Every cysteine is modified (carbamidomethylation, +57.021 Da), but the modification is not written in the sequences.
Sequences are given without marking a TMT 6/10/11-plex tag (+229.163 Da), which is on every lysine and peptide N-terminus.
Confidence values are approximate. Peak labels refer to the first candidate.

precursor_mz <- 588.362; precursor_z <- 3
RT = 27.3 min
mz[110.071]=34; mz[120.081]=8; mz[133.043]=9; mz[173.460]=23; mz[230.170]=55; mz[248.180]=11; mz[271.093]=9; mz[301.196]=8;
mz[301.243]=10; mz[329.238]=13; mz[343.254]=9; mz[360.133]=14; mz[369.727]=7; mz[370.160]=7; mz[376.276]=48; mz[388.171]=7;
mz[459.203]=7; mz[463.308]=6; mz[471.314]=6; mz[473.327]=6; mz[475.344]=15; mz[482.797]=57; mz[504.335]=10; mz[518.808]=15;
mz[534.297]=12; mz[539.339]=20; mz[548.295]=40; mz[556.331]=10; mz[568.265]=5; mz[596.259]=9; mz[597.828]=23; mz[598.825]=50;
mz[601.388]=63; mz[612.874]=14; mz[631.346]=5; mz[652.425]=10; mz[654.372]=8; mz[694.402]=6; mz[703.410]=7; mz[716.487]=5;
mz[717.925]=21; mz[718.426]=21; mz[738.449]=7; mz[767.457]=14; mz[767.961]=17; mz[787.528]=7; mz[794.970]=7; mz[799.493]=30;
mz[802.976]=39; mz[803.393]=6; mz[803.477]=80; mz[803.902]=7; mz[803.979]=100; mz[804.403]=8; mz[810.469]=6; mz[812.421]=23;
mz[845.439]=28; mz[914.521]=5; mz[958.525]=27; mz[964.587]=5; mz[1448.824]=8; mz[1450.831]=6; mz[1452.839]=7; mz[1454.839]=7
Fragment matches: 482.797 = b4^2, 230.170 = tag ion, 376.276 = y1, 799.493 = y4, 718.426 = y7^2+i, 717.925 = y7^2, 539.339 = y2, 612.874 = b6^2, 329.238 = b1, 652.425 = y3, 556.331 = b5^2, 301.243 = a1, 120.081 = immonium F, 694.402 = b7^2, 914.521 = y5, 964.587 = b4
Possible peptides:
1) VYKDFLYK (confidence 99%)
Chemical formula: C78[13C]12H138N13[15N]3O19 | Monoisotopic mass: 1762.0638 Da | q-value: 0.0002 | Protein: Cilia- and flagella-associated protein 100 (CFAP100, Q494V2) | Position in protein: 258-265 | Taxon: Homo sapiens | Neutral mass: 1762.064 Da

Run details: Sample origin: Homo sapiens. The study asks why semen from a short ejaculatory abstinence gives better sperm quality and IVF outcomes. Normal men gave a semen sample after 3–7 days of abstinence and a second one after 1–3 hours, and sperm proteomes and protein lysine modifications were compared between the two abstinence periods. Experimental condition: material: sperm from semen; clinical group: normal. Digestion of the proteins employed trypsin. These are HCD spectra acquired on Orbitrap Fusion.